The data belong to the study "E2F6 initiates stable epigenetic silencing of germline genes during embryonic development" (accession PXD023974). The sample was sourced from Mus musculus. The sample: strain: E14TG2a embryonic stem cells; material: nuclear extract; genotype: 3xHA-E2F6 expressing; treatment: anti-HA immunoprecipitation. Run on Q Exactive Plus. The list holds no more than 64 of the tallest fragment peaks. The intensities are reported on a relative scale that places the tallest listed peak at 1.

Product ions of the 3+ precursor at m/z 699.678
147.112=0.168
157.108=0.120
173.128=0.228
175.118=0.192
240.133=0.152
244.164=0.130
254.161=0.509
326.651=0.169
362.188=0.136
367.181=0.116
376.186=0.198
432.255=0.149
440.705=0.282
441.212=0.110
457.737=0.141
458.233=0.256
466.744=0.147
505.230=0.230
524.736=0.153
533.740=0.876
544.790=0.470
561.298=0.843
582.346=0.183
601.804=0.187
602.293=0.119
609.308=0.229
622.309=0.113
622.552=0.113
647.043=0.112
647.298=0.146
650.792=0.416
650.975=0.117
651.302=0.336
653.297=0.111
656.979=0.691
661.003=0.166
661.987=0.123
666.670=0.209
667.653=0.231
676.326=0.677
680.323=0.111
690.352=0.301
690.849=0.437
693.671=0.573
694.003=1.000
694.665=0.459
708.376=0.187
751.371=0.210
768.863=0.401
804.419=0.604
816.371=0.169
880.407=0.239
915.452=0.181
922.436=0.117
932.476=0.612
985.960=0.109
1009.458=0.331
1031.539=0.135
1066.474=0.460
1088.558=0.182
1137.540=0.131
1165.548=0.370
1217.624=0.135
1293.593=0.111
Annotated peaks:
ion	m/z
y1 +K	147.112
y3 +RE	432.255
y4 +E	561.298
y5 +D	676.326
y6 +K	804.419
y7 +Q	932.476
y7^2+	466.744
y8 +V	1031.539
y9 +G	1088.558
y9^2+	544.790
y10 +E	1217.624
y10^2+	609.308
y15^2+	922.436
b2 +RP	254.161
b5^2+ +HC[Carbamidomethyl]T	326.651
b6 +V	751.371
b6^2+	376.186
b7 +E	880.407
b7^2+	440.705
b8 +E	1009.458
b8^2+	505.230
b9 +G	1066.474
b9^2+	533.740
b10 +V	1165.548
b11 +Q	1293.593
b11^2+	647.298
b13^2+ +KD	768.863
y7-NH3	915.452
y7-H2O^2+	457.737
y7-NH3^2+	458.233
b6-H2O^2+	367.181
b9-H2O^2+	524.736
a10	1137.540
precursor-H2O^3+	693.671
precursor-NH3^3+	694.003
b7^2+ 13C	441.212
Proposed peptide: RPHC[Carbamidomethyl]TVEEGVQKDEREK (0.99)
Modified residues: carbamidomethylation on C4 | Explained intensity: 66% | Bonds covered: 12 of 16 | Protein match: Sentrin-specific protease 2 (Senp2, Q91ZX6) | Organism: Mus musculus | Neutral mass: 2096.012 Da | Order not shown by the fragments: R1-P2, H3-T5, R15-E16